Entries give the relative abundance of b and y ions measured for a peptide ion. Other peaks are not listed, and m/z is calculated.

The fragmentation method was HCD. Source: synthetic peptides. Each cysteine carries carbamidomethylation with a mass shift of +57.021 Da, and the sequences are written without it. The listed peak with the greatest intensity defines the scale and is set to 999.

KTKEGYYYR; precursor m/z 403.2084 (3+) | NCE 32
175.119 447 y1+
230.150 179 b2+
251.126 35 y3++
338.182 684 y2+
489.738 127 y7++
501.246 999 y3+
540.261 57 y8++
664.309 166 y4+
721.330 648 y5+
850.373 854 y6+

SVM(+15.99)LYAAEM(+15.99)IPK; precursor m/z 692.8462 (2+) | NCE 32
147.113 89 y1+
187.108 298 b2+
244.166 679 y2+
334.143 999 b3+
357.250 89 y3+
447.227 216 b4+
469.736 10 y8++
504.285 95 y4+
599.796 58 y10++
610.291 28 b5+
633.328 148 y5+
681.328 24 b6+
704.365 328 y6+
752.365 10 b7+
775.402 639 y7+
881.407 17 b8+
938.465 621 y8+
1028.443 13 b9+
1051.549 262 y9+
1198.585 63 y10+

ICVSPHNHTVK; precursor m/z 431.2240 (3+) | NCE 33
147.113 478 y1+
246.181 224 y2+
274.122 327 b2+
299.669 7 y5++
347.229 151 y3+
368.198 647 y6++
373.190 80 b3+
416.725 999 y7++
460.241 507 y8++
473.222 34 b8++
484.288 187 y4+
509.775 170 y9++
523.745 11 b9++
557.275 8 b5+
589.790 521 y10++
598.331 403 y5+
735.390 327 y6+
832.442 672 y7+
919.474 481 y8+
1018.543 29 y9+

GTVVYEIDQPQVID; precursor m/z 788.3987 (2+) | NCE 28
134.045 57 y1+
247.129 990 y2+
258.145 387 b3+
357.213 505 b4+
520.277 179 b5+
571.309 999 y5+
649.319 396 b6+
762.403 311 b7+
877.430 129 b8+
1005.489 429 b9+
1230.600 232 b11+

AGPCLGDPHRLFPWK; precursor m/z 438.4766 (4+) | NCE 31
129.066 105 b2+
147.113 172 y1+
215.626 7 y3++
226.119 10 b3+
328.524 25 y7+++
333.192 68 y2+
360.875 999 y8+++
386.149 51 b4+
418.224 9 y10+++
423.753 52 y6++
430.245 265 y3+
492.282 460 y7++
499.233 26 b5+
509.263 10 y12+++
540.809 575 y8++
541.614 45 y13+++
556.255 10 b6+
577.313 33 y4+
598.322 26 y9++
626.833 179 y10++
671.282 10 b7+
683.375 68 y11++
690.397 25 y5+
763.390 100 y12++
846.498 31 y6+
983.557 22 y7+
1080.610 34 y8+

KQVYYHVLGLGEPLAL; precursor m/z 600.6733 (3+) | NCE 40
132.102 999 y1+
203.139 525 y2+
257.161 49 b2+
356.229 85 b3+
410.211 557 b6++
413.276 36 y4+
459.745 246 b7++
516.287 124 b8++
519.293 66 b4+
544.798 476 b9++
601.340 191 b10++
629.851 302 b11++
682.356 155 b5+
694.372 335 b12++
819.415 239 b6+
918.483 190 b7+
1031.567 122 b8+
1088.589 86 b9+
1201.673 53 b10+
1258.694 44 b11+
1387.737 39 b12+

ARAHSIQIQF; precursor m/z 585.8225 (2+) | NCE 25
166.086 118 y1+
294.145 222 y2+
382.712 517 b7++
407.229 61 y3+
436.242 73 b4+
439.254 384 b8++
503.283 999 b9++
523.274 47 b5+
535.287 55 y4+
636.358 238 b6+
764.416 371 b7+
877.500 587 b8+
1005.559 60 b9+

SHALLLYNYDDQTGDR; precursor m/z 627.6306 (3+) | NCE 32
175.119 368 y1+
225.098 215 b2+
296.135 311 b3+
347.167 249 y3+
409.219 449 b4+
448.215 532 y4+
522.303 981 b5+
576.274 59 y5+
635.388 999 b6+
691.301 639 y6+
798.451 242 b7+
806.328 783 y7+
912.494 191 b8+
969.391 412 y8+
1083.434 210 y9+
1246.497 87 y10+

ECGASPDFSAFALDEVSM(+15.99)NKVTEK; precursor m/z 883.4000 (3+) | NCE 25
147.113 26 y1+
276.155 17 y2+
290.081 173 b2+
347.102 87 b3+
377.203 54 y3+
418.139 86 b4+
476.271 33 y4+
505.171 80 b5+
704.853 17 y12++
740.372 22 y13++
813.906 49 y14++
849.424 61 y15++
865.445 51 y7+
892.940 70 y16++
952.477 57 y8+
966.475 99 y17++
1023.988 44 y18++
1051.545 37 y9+
1072.514 999 y19++
1116.031 406 y20++
1151.549 51 y21++
1180.060 263 y22++
1295.615 35 y11+
1408.699 22 y12+

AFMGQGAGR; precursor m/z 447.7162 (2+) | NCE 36
175.119 224 y1+
219.113 291 b2+
232.140 64 y2+
303.178 53 y3+
360.199 284 y4+
488.258 111 y5+
545.279 999 y6+
676.320 823 y7+
823.388 34 y8+

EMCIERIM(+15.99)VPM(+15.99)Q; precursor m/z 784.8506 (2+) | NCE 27
147.076 51 y1+
261.090 14 b2+
294.112 62 y2+
391.165 999 y3+
421.121 37 b3+
490.233 73 y4+
534.205 6 b4+
540.238 11 b8++
589.772 15 b9++
637.268 14 y5+
638.298 18 b10++
654.809 5 y10++
663.248 3 b5+
711.816 16 b11++
750.352 4 y6+
819.349 35 b6+
906.454 27 y7+
932.433 41 b7+
1035.496 57 y8+
1079.468 98 b8+
1148.580 31 y9+
1178.537 666 b9+
1308.611 24 y10+
1422.625 29 b11+

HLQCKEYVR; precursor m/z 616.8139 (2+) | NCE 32
175.119 556 y1+
251.150 920 b2+
437.251 301 y3+
548.284 526 y8++
566.293 226 y4+
982.477 999 y7+
1095.562 513 y8+

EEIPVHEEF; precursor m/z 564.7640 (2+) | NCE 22
166.086 172 y1+
259.092 268 b2+
353.182 9 b6++
372.177 92 b3+
379.179 552 y6++
435.721 68 y7++
482.225 30 b8++
500.243 9 y8++
561.230 74 y4+
660.299 35 y5+
705.357 11 b6+
757.352 999 y6+
870.436 171 y7+
963.442 51 b8+